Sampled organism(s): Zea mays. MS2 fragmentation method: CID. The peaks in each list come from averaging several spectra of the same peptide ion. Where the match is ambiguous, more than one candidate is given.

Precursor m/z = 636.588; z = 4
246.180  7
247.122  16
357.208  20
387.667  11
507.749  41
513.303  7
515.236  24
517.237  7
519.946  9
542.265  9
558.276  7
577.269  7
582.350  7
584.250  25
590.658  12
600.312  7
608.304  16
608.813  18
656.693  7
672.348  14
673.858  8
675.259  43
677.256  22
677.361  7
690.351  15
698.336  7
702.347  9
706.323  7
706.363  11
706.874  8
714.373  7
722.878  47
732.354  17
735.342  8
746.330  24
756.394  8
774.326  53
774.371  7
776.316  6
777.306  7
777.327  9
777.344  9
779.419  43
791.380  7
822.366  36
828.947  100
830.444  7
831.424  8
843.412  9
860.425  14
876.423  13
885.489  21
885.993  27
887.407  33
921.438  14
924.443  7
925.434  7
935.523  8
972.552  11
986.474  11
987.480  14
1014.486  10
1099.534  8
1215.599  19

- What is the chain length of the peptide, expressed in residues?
  Residue count: 22.

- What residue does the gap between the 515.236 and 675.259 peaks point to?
  Difference 160.023, in line with cysteine (C) with carbamidomethylation (residue mass 160.031).

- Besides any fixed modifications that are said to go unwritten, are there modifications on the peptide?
  Yes, report carbamidomethylation on C4 and carbamidomethylation on C5.

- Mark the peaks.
  246.180: y2
357.208: y3-H2O
387.667: b6(2+)
515.236: b4
519.946: y14(3+)
577.269: y5
590.658: y16(3+)
608.304: y11(2+)
608.813: y11(2+)+i
672.348: y12(2+)
675.259: b5
690.351: y6
714.373: y13-NH3(2+)
722.878: y13(2+)
746.330: a6
774.326: b6
779.419: y14(2+)
828.947: y15(2+)
876.423: y8
885.489: y16(2+)
885.993: y16(2+)+i
887.407: b7
986.474: b8
987.480: y9-NH3
1215.599: y11

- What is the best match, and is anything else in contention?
  RPTC(+57.02)C(+57.02)VLVLTKPNKGELSDEVK - 0.99

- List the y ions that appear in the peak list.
  y2, y5, y6, y8, y11, y12, y13, y14, y15 and y16.